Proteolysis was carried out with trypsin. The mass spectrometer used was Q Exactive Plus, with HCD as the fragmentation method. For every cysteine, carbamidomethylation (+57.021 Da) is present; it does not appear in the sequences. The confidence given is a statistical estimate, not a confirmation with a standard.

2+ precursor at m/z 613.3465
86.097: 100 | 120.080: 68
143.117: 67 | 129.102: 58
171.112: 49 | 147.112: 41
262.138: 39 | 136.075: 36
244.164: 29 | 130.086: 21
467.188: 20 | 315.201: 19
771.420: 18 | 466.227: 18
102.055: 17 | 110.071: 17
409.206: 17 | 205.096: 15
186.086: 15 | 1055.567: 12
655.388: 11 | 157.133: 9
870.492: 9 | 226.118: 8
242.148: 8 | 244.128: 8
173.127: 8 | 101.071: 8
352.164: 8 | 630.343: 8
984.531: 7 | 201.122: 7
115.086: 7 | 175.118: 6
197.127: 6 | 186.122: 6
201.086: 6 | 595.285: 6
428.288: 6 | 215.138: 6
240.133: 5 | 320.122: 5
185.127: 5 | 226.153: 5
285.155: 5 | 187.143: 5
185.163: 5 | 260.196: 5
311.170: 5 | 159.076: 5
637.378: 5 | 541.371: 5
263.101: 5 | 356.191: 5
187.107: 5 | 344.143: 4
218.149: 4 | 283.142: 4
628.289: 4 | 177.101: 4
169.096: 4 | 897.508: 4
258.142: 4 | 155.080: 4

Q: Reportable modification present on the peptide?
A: Yes, the peptide bears deamidation on N6.

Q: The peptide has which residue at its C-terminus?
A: Residue: lysine (K).

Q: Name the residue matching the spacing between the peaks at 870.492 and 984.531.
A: Gap of 114.039 observed, consistent with residue mass 114.043 for asparagine (N).

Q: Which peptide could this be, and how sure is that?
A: AVANVN(+0.98)DIIAPK
Confidence: 90%
Lower-ranked matches: none close

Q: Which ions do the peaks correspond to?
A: Imm-L/I 86.097, a2 143.117, y1-H2O 129.102, b2 171.112, y1 147.112, y2 244.164, y1-NH3 130.086, y3 315.201, y7 771.420, internal AN 186.086, y10 1055.567, internal IA-CO 157.133, y8 870.492, b3 242.148, y9 984.531, y4 428.288, internal IA 185.127, y2-H2O 226.153, internal VAN 285.155, y5 541.371, b4 356.191, internal N(+0.98)DI 344.143, internal AP 169.096

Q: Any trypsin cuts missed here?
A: None.

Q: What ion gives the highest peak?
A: m/z 86.097: Imm-L/I, the immonium ion of leucine or isoleucine.